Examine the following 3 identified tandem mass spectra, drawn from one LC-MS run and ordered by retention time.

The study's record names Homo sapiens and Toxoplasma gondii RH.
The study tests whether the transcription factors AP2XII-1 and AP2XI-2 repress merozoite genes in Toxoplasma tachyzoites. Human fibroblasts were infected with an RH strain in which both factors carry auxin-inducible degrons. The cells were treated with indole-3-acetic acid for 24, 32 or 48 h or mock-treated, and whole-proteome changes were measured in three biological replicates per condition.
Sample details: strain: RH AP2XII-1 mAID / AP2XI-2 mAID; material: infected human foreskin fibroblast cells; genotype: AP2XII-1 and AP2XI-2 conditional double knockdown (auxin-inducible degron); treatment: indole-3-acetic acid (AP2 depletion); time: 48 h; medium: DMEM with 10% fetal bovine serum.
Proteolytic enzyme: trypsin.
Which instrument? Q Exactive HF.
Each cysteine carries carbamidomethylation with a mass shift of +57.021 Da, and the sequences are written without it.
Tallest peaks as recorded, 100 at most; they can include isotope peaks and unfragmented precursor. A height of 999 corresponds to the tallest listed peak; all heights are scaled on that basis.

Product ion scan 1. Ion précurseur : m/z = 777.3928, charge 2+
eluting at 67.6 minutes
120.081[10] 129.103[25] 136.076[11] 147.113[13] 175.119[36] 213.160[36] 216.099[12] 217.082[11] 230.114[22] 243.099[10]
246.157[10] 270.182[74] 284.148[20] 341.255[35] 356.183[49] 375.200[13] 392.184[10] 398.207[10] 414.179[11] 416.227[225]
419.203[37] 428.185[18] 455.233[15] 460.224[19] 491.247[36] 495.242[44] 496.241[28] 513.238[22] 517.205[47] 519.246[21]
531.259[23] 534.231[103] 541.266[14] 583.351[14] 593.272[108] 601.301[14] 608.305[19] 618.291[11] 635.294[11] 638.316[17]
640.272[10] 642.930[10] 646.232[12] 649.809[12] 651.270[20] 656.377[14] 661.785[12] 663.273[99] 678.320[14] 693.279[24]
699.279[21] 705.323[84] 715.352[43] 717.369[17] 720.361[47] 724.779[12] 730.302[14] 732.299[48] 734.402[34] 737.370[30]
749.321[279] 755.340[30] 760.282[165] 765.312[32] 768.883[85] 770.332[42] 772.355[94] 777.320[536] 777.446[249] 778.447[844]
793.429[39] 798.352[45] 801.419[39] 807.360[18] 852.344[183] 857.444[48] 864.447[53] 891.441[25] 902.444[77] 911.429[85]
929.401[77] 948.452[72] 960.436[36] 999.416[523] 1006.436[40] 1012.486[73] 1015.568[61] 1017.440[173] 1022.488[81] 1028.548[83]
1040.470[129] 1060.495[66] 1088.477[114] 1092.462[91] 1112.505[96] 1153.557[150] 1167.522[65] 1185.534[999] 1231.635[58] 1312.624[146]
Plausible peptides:
1) VLGVPAGGMGPSN[Deamidated]GPSR (prob. 98%)
Modified residues: deamidation on N13; Order not shown by the fragments: V1-L2, G8-M9, G10-P11, G14-S16
Annotation: [(175.12, "y1"), (213.16, "b2"), (270.18, "b3"), (414.18, "internal-PAGGM"), (416.23, "y4"), (513.24, "y5-H2O"), (531.26, "y5"), (593.27, "y13^2"), (618.29, "y6"), (755.34, "y8-NH3"), (768.88, "parent-NH3^2"), (772.36, "y8"), (960.44, "y10"), (1017.44, "y11"), (1088.48, "y12"), (1167.52, "y13-H2O"), (1185.53, "y13")]

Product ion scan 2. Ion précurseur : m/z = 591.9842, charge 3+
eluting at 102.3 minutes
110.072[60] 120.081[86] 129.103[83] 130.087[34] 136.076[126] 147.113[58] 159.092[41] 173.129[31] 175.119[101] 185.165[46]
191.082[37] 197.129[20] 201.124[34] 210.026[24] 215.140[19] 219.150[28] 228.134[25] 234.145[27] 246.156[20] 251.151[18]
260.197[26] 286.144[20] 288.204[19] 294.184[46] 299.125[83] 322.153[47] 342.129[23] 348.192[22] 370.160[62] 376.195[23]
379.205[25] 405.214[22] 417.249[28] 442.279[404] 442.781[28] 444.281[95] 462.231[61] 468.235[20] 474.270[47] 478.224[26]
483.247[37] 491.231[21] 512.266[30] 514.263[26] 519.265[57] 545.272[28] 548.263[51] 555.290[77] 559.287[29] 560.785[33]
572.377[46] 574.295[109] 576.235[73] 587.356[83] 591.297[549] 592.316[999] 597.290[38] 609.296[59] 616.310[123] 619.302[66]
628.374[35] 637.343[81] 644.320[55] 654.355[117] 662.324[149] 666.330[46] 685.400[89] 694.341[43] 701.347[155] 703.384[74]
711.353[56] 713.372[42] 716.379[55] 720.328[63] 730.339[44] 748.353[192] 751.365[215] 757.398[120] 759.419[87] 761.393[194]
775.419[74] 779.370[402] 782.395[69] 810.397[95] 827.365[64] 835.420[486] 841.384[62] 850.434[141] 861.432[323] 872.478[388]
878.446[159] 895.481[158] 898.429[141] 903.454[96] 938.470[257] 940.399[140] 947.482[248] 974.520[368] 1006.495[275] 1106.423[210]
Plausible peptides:
1) RTTGEAYVQLPDPGLR via the M+1 peak (prob. 99%)
Modified residues: none; Species: Toxoplasma gondii; Order not shown by the fragments: R1-E5, P11-D12, P13-G14
Annotation: [(136.08, "Imm-Y"), (175.12, "y1"), (288.20, "y2"), (442.28, "y4"), (545.27, "b5"), (616.31, "b6"), (637.34, "y6-NH3"), (654.36, "y6"), (666.33, "b12^2"), (779.37, "b7"), (878.45, "b8"), (1006.50, "b9")]

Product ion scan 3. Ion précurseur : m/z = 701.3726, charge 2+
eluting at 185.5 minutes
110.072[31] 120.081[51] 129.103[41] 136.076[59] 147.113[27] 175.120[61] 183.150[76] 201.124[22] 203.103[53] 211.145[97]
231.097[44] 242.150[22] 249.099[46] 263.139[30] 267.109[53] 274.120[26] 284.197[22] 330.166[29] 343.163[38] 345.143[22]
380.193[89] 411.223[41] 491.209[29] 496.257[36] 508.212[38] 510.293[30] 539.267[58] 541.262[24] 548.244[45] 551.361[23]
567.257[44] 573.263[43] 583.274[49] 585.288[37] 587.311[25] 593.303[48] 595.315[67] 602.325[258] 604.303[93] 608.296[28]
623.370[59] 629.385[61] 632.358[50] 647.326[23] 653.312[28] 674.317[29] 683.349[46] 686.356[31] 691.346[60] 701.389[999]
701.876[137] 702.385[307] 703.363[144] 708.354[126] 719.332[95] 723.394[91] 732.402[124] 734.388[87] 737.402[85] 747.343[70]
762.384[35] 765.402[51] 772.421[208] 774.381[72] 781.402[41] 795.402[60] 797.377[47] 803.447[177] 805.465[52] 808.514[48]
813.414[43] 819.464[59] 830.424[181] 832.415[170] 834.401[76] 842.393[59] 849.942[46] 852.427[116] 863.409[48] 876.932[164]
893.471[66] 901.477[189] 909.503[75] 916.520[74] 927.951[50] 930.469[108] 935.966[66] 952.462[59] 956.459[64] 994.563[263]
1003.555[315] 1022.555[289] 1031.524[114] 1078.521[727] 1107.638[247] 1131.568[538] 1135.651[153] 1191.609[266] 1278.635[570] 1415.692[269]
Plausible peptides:
1) PLLPEDIQYWK (prob. 99%)
Modified residues: none; Order not shown by the fragments: P1-L2, P4-E5, I7-Q8, Y9-W10
Annotation: [(129.10, "y1-H2O"), (136.08, "Imm-Y"), (147.11, "y1"), (183.15, "a2"), (211.15, "b2"), (496.26, "y3"), (737.40, "y5"), (852.43, "y6"), (1078.52, "y8"), (1191.61, "y9")]